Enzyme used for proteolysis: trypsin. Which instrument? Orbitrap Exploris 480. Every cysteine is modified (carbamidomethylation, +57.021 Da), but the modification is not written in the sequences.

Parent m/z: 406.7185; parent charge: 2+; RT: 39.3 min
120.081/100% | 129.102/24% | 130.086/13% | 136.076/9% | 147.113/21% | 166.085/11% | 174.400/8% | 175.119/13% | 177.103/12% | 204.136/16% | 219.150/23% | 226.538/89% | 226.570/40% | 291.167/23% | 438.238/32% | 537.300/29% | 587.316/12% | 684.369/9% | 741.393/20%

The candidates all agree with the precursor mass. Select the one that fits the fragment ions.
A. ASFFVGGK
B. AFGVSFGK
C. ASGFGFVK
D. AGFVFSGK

D - AGFVFSGK.

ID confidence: 99%
Annotation: 120.081 is imm. F; 129.102 is y1-H2O; 130.086 is y1-NH3; 147.113 is y1; 204.136 is y2; 291.167 is y3; 438.238 is y4; 537.300 is y5; 684.369 is y6; 741.393 is y7